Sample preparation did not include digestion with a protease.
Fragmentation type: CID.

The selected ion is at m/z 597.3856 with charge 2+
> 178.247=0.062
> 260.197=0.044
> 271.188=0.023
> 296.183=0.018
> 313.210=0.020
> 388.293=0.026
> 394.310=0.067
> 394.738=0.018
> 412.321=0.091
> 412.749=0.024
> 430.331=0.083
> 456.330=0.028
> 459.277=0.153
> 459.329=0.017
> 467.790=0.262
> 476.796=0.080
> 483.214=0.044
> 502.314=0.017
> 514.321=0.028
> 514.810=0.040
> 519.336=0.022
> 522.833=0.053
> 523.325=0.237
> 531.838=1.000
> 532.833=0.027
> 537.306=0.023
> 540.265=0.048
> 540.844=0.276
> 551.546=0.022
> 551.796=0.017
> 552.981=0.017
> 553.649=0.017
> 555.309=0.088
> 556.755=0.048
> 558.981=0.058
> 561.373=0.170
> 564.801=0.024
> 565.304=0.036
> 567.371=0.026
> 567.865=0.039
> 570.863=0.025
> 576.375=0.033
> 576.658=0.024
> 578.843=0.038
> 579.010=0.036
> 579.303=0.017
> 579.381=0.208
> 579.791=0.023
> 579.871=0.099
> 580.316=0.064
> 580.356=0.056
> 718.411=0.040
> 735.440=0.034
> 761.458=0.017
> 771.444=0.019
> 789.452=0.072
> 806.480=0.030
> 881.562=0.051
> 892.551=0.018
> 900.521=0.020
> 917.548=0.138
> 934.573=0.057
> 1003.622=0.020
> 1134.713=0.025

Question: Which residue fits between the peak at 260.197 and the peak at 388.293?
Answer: The spacing comes out at 128.096. That corresponds to lysine (K), residue mass 128.095.

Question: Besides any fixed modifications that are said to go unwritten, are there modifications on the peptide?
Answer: None.

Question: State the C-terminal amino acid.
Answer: L/I = leucine or isoleucine.

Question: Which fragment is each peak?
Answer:
260.197  y(2) +KL
388.293  y(3) +K
459.329  y(4) +A
881.562  y(7) +FFK
519.336  y(8)^2 +R
313.210  b(2) +RR
735.440  b(5) +FFK
806.480  b(6) +A
934.573  b(7) +K
467.790  b(7)^2
531.838  b(8)^2 +K
296.183  b(2)-NH3
718.411  b(5)-NH3
789.452  b(6)-NH3
394.738  b(6)-H2O^2
917.548  b(7)-NH3
459.277  b(7)-NH3^2
522.833  b(8)-H2O^2
523.325  b(8)-NH3^2
456.330  int(KAKK)

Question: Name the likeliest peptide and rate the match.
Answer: RRFFKAKKL
Probability correct: 99%

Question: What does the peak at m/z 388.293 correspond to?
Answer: The peak at m/z 388.293 belongs to y(3), i.e. the last 3 residues (KKL), charge 1+.